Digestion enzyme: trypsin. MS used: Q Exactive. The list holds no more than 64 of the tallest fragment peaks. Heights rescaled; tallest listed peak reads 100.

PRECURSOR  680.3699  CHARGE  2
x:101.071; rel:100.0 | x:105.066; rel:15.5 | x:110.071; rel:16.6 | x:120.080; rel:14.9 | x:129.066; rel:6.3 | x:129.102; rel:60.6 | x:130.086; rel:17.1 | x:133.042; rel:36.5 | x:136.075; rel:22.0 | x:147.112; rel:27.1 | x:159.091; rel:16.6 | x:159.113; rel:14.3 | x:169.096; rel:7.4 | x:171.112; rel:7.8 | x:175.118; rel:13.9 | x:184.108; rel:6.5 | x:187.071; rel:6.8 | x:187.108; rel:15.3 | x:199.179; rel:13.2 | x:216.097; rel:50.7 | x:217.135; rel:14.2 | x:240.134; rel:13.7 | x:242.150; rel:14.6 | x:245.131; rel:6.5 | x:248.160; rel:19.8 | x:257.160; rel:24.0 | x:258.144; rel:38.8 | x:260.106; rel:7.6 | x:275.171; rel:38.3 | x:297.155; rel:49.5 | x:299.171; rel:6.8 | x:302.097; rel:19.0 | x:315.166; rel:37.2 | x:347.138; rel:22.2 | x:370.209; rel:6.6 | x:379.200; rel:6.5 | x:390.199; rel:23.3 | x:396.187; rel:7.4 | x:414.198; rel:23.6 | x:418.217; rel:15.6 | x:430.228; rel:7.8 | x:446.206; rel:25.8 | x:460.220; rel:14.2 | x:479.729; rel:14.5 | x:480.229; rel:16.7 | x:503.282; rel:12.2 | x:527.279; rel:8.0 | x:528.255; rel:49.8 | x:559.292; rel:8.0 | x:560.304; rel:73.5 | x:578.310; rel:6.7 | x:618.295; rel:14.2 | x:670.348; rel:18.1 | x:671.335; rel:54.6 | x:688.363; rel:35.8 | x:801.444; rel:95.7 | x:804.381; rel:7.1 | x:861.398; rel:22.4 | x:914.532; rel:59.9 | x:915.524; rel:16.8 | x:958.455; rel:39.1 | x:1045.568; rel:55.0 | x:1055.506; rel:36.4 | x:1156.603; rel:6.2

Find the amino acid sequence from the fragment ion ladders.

Since the precursor at m/z 680.3699 has charge 2+, its neutral mass is 1358.725 Da.

With water plus a proton (19.018) as the starting point, the y ladder from the C-terminus reads:
y1 147.112: +128.094 = K
y2 275.171: +128.059 = Q
y3 390.199: +115.028 = D
y4 503.282: +113.083 = L/I
y5 560.304: +57.022 = G
y6 688.363: +128.059 = Q
y7 801.444: +113.081 = L/I
y8 914.532: +113.088 = L/I
y9 1045.568: +131.036 = M
MH+ minus the last y ion: 314.16 = a mass that would fit K + W

b-ion series, N-terminus onward, starting at 1.007 (a proton):
b2 187.108: +186.101 = a mass that would fit S + V
b3 315.166: +128.058 = Q
b4 446.206: +131.040 = M
b5 559.292: +113.086 = L/I

What the steps support is {186.101}QMLLQGLDQK; they leave the rest open. Leu and Ile weigh the same, so both are written L.

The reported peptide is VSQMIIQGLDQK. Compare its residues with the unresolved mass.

- VS: calculated 186.100, observed 186.101
Total: 1358.723 Da calculated, 1358.725 Da from the precursor.

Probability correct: 99%
Assigned peaks:
- immonium Q, 101.071
- y1-H2O, 129.102
- y1-NH3, 130.086
- y1, 147.112
- a2, 159.113
- b2-H2O, 169.096
- internal GL, 171.112
- b2, 187.108
- internal SQ, 216.097
- internal MI-CO, 217.135
- internal IQ, 242.150
- internal MI, 245.131
- y2-H2O, 257.160
- y2-NH3, 258.144
- internal QM, 260.106
- y2, 275.171
- b3-H2O, 297.155
- internal IQG, 299.171
- b3, 315.166
- internal SQM, 347.138
- y3, 390.199
- internal QGLD, 414.198
- b4, 446.206
- internal SQMI, 460.220
- y4, 503.282
- b5, 559.292
- y5, 560.304
- y10-H2O 2+, 578.310
- y6-H2O, 670.348
- y6-NH3, 671.335
- y6, 688.363
- y7, 801.444
- y8, 914.532
- y9, 1045.568
- y10-NH3, 1156.603